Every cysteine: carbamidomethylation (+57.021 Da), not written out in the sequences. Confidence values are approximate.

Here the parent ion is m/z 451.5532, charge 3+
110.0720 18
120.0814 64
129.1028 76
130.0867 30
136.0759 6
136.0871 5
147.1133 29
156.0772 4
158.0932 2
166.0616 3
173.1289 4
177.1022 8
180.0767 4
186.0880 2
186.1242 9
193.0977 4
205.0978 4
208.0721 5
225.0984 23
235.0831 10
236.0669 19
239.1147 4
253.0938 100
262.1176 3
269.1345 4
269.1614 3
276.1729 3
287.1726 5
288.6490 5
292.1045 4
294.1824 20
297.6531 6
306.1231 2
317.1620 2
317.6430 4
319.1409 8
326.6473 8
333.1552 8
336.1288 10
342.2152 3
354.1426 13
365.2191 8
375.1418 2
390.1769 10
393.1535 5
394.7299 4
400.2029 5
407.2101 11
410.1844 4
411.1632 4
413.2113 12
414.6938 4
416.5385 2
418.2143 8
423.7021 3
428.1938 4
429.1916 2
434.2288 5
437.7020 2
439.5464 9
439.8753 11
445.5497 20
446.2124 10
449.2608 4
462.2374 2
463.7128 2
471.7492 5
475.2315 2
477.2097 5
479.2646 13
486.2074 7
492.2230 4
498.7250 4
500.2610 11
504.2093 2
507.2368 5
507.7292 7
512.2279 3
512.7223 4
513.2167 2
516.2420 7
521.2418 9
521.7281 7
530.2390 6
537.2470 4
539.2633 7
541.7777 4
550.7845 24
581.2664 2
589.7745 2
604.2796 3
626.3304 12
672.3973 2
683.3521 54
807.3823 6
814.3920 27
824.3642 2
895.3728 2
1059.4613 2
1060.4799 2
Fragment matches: 253.09: b2; 129.10: y1-H2O; 120.08: Imm-F; 683.35: y6; 130.09: y1-NH3; 147.11: y1; 814.39: y7; 550.78: y10 2+; 225.10: a2; 445.55: precursor-H2O 3+; 294.18: y2; 110.07: Imm-H; 479.26: y4; 354.14: b3; 413.21: y11 3+; 626.33: y5; 500.26: y9 2+; 235.08: b2-H2O; 390.18: internal GFNA; 336.13: b3-H2O; 186.12: internal GK; 521.24: b5-H2O; 177.10: internal GF-CO; 365.22: y3; 326.65: b6-H2O 2+; 333.16: internal FNA; 319.14: internal GFN; 418.21: internal TGKM; 539.26: b5; 521.73: b10-NH3 2+; 486.21: b9-NH3 2+; 530.24: b10 2+; 393.15: b4-H2O; 287.17: internal TGK; 471.75: y8 2+; 541.78: y10-H2O 2+; 411.16: b4; 205.10: internal GF; 239.11: internal HT; 276.17: y2-H2O; 269.16: internal TGK-H2O; 262.12: internal FN; 186.09: internal NA; 462.24: y4-NH3; 158.09: internal NA-CO; 437.70: b8 2+; 1059.46: b10; 429.19: b8-NH3 2+
Assignment: DHTGKMGFNAFK
Match probability: 99%
Other candidates: nothing close
Mods: none | Formula: C60H89N17O17S | Calculated monoisotopic mass: 1351.6343 Da | Backbone bonds with an ion: 11 of 11 | Protein: Grancalcin (GCA, P28676) | Position in protein: 104-115 | Neutral mass: 1351.638 Da | Order not shown by the fragments: none

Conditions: The sample was sourced from Homo sapiens. The digest was prepared with trypsin. Which fragmentation method? HCD.